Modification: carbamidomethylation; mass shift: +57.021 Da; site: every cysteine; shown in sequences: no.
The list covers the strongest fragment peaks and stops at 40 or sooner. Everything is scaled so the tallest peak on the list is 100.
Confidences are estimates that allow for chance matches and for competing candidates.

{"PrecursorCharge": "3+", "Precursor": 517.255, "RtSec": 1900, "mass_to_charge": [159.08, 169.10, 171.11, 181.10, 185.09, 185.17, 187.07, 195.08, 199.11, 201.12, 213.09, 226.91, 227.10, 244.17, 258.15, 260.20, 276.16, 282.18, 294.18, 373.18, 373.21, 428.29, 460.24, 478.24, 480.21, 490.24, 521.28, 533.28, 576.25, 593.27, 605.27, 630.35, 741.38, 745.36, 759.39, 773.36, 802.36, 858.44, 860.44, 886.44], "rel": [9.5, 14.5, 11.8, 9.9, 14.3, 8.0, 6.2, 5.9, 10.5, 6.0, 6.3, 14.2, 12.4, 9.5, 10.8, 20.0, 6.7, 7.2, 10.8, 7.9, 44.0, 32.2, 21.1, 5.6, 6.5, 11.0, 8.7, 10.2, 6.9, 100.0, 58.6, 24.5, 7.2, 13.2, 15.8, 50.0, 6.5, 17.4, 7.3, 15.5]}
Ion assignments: 276.16 (y2); 373.21 (y3); 460.24 (y4); 630.35 (y6); 759.39 (y7); 860.44 (y8); 478.24 (b4); 593.27 (b5); 258.15 (y2-H2O); 741.38 (y7-H2O); 576.25 (b5-NH3); 773.36 (b7-H2O); 480.21 (b9-H2O(2+)); 159.08 (int. GT); 171.11 (int. GL); 181.10 (int. PT-H2O); 185.09 (int. SP); 187.07 (int. Q[Deamidated]G); 199.11 (int. PT); 201.12 (int. LS); 213.09 (int. DP); 227.10 (int. PE)
First choice: RYGTDPTQ[Deamidated]GLSPEK
Assignment confidence: very strong, 99%
Modifications: deamidation on Q8; Formula: C66H104N18O25; Share of listed intensity explained: 59%; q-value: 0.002; Source protein: Sodium/potassium-transporting ATPase subunit alpha (A4LAB2); Location: 59-72; Measured neutral mass: 1548.743 Da

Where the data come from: Sample organism: Doryteuthis pealeii. The study examines how extensive ADAR-mediated RNA editing in the squid Doryteuthis pealeii diversifies its proteome. Recoded peptides were measured by quantitative proteomics, together with acetylation, ADP-ribosylation and ubiquitin enrichments and matching abundance runs, to assess effects on protein stability, localization, modifications and activity. Protein digestion was performed with trypsin. MS instrument: Orbitrap Exploris 480 | fragmentation: HCD.